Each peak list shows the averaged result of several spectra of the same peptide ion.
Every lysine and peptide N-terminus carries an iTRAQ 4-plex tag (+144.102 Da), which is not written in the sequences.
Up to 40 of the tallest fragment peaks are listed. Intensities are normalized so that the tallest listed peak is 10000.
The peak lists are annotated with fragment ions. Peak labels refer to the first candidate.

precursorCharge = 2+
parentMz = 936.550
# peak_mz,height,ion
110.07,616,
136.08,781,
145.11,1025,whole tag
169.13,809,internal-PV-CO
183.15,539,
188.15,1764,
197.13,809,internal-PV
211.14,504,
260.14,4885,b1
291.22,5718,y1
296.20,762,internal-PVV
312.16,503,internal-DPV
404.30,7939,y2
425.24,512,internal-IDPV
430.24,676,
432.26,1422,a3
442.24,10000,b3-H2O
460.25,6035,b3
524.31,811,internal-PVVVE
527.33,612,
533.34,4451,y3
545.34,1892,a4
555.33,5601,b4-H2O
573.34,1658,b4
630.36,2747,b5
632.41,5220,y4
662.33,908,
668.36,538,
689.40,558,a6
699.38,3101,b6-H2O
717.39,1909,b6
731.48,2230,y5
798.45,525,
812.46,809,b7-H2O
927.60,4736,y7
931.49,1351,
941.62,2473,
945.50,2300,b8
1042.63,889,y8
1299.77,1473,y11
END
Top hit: DLSIGSIDPVVVELK 98%
Species: Plasmodium falciparum

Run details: The sample under study is from Plasmodium falciparum. Dissociation method: HCD.